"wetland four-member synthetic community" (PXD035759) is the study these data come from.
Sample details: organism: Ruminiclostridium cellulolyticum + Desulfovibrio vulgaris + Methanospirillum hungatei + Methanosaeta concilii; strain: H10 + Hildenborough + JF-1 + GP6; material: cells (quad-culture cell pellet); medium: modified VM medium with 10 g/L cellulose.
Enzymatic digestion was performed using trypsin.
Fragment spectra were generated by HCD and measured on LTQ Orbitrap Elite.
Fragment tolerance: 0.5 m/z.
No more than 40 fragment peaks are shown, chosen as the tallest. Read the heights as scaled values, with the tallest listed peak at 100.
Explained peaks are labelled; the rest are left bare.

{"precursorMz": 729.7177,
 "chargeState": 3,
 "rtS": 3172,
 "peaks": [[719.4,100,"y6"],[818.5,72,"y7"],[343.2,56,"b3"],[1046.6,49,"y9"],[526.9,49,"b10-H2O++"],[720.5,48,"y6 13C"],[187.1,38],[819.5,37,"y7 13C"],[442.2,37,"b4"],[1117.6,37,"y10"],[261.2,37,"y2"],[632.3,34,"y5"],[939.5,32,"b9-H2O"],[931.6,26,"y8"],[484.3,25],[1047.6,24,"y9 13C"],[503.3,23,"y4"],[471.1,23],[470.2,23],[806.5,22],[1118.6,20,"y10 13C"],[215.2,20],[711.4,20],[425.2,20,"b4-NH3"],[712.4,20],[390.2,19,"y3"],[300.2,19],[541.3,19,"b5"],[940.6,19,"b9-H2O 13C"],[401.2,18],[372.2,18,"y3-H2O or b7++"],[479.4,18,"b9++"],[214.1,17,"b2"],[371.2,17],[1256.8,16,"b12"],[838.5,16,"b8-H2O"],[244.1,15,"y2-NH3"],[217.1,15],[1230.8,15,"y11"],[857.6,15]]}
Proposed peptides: {"VNEVVDSITLADLVSELENK": "99%"}
Chemical formula: C94H159N23O36
Theoretical neutral mass: 2186.1318 Da
Mass error: -0.2 ppm
Matched intensity: 76%
Backbone bonds with an ion: 14 of 19
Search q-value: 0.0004
Protein's organism: Ruminiclostridium cellulolyticum
Neutral mass: 2186.131 Da
Order taken from the database: V1-N2, D6-T9, N19-K20